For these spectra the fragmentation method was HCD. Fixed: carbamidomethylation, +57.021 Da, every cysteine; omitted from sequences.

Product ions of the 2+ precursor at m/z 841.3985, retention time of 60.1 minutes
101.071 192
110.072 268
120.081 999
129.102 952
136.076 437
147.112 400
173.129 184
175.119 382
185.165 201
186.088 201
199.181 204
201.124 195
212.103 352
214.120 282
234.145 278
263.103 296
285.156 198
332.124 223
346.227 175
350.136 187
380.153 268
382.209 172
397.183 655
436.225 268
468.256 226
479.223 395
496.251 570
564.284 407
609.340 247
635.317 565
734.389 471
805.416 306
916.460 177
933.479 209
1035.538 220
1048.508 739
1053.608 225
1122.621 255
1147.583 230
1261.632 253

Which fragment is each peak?
120.081 = immonium F, 129.102 = y1-H2O, 1048.508 = y11, 635.317 = y7, 734.389 = y8, 564.284 = y6, 147.112 = y1, 805.416 = y9, 263.103 = b2, 214.120 = int(NV), 234.145 = y2, 436.225 = y4, 1261.632 = y13, 1147.583 = y12, 332.124 = b3-H2O, 933.479 = y10, 186.088 = int(AN), 285.156 = int(ANV), 101.071 = immonium Q, 350.136 = b3, 916.460 = y10-NH3

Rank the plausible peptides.
FDSANVDQAVAGAMASK
Estimated confidence: 0.99

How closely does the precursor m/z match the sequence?
The deviation from the calculated m/z of 841.3961 is +2.8 ppm.

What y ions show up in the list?
y1, y2, y4, y6, y7, y8, y9, y10, y11, y12 and y13.